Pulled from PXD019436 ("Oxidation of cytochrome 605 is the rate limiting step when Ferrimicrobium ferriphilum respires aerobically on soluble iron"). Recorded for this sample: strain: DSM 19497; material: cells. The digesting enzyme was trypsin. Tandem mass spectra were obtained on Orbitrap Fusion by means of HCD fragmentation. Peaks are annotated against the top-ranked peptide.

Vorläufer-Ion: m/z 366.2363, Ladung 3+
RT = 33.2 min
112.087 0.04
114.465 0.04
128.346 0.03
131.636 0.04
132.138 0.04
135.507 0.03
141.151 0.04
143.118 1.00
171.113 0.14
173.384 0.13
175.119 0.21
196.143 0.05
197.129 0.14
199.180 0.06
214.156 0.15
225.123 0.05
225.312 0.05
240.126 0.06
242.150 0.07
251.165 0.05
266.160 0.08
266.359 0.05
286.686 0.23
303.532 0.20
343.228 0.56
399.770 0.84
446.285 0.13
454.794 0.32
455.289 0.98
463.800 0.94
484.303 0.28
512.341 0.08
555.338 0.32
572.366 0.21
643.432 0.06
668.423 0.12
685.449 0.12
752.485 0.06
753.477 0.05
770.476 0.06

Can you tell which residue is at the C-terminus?
Arginine [R].

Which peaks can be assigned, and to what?
143.12 [a(2)+]; 455.29 [y(8)-NH3++]; 463.80 [y(8)++]; 399.77 [y(7)++]; 343.23 [y(6)++]; 555.34 [y(5)-NH3+]; 484.30 [y(4)-NH3+]; 286.69 [y(5)++]; 572.37 [y(5)+]; 175.12 [y(1)+]; 214.16 [int LQ-CO]; 171.11 [b(2)+]; 668.42 [y(6)-NH3+]; 685.45 [y(6)+]; 242.15 [int LQ]; 251.17 [y(4)++]; 112.09 [immonium R-NH3]

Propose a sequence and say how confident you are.
GLQLLAGLRR, 99%

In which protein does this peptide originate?
Transcriptional regulator YqjI (yqjI, A0A0D8FT50), residues 168 to 177.

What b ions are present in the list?
b2.

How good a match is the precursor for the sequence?
By calculation the m/z is 366.2365, which means an error of -0.5 ppm.

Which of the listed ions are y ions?
y1, y4, y5, y6, y7 and y8.